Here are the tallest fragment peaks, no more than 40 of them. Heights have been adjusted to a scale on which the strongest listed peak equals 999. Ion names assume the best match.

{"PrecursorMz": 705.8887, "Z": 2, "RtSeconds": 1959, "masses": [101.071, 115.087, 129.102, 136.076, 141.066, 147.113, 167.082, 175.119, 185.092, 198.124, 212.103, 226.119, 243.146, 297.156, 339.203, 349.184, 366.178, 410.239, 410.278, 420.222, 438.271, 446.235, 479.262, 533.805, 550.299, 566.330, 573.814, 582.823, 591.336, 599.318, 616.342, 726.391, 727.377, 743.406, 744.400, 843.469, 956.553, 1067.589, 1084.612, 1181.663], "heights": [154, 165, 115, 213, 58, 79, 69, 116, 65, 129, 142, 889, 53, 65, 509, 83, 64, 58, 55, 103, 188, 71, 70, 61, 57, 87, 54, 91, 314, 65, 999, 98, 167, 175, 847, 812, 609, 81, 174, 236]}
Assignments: 175.119 y1, 349.184 y3, 420.222 y4, 616.342 y6, 744.400 y7, 843.469 y8, 956.553 y9, 1084.612 y10, 1181.663 y11, 591.336 y11^2, 599.318 y6-NH3, 726.391 y7-H2O, 727.377 y7-NH3, 1067.589 y10-NH3, 533.805 y10-H2O^2, 582.823 y11-NH3^2, 141.066 b2-H2O, 212.103 b3-H2O, 550.299 b6-H2O, 198.124 internal PQ-CO, 226.119 internal PQ, 297.156 internal APQ, 339.203 internal PQL, 410.239 internal APQL, 438.271 internal PQLV, 566.330 internal PQLVQ, 101.071 imm Q
First choice: ASAPQLVQPVASSR
Confidence: 0.99
Runners-up: -
Mods: none
Molecular formula: C60H103N19O20
Matched intensity: 85%
From protein: Fondue, isoform B (fon, Q9VIX7)
Location: 292-305
Precursor neutral mass: 1409.763 Da
Order not shown by the fragments: A1-A3, P9-V10

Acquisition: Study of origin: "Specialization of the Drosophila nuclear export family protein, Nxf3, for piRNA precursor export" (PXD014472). The biological source of the sample is Drosophila melanogaster. Recorded for this sample: strain: w1118; material: ovary; genotype: wild type (control); time: 3-5 days old; treatment: Nxf3 immunoprecipitation; extract: anti-Nxf3 immunoprecipitate, on-bead trypsin digest. Enzymatic digestion was performed using trypsin. Fragmentation was carried out by HCD, with Q Exactive HF as the instrument.